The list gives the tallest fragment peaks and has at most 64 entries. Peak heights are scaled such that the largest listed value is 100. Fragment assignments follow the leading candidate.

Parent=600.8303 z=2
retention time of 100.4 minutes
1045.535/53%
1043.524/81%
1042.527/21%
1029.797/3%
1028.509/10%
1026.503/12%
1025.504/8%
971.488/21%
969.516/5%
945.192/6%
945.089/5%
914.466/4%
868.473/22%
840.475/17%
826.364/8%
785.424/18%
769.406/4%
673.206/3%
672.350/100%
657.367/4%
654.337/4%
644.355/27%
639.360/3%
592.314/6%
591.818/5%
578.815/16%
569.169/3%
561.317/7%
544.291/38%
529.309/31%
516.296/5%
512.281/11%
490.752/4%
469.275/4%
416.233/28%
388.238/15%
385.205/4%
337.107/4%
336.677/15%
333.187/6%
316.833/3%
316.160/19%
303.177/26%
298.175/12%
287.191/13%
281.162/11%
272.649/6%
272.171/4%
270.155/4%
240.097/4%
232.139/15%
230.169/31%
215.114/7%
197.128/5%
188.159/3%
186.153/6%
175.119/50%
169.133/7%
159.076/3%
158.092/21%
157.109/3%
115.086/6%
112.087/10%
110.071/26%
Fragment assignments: 175.119 y1 | 232.139 y2 | 333.187 y3 | 529.309 y5 | 657.367 y6 | 785.424 y7 | 914.466 y8 | 287.191 b1 | 416.233 b2 | 544.291 b3 | 672.350 b4 | 769.406 b5 | 868.473 b6 | 969.516 b7 | 157.109 y1-H2O | 158.092 y1-NH3 | 215.114 y2-NH3 | 316.160 y3-NH3 | 512.281 y5-NH3 | 639.360 y6-H2O | 654.337 b4-H2O | 388.238 a2 | 516.296 a3 | 644.355 a4 | 840.475 a6 | 591.818 prec-H2O++ | 592.314 prec-NH3++ | 159.076 internal-TG | 169.133 internal-PV-CO | 197.128 internal-PV | 298.175 internal-PVT | 112.087 imm. R-NH3 | 230.169 cleaved tag
What it could be: {"(+229.16)-GEQQPVTGR": 0.99}
Mods: a TMT 6/10/11-plex tag on the N-terminus
Calculated monoisotopic mass: 1199.6461 Da
Precursor error: -0.1 ppm
Cleavages seen: 8 of 8
Protein: Kinesin motor domain-containing protein (CHLRE_12g546100v5, A0A2K3D6I6)
Protein positions: 294-302
Order taken from the database: none

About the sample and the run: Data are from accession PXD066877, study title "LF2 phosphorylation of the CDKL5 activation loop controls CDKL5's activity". The analysed material came from Chlamydomonas reinhardtii. The study asks how the kinase CDKL5 (LF5) is activated by LF2 and how its loss changes cilia in Chlamydomonas. Purified flagella from wild type and lf5 mutant cells, along with CDKL5 mutant and rescued strains, were compared by TMT-labelled proteomics and phosphoproteomics. Each run holds a TMT mix of several strains. Conditions of this sample: method: TMT 6-plex, Q Exactive Plus. Proteins were proteolysed with trypsin. Fragmentation was carried out by HCD.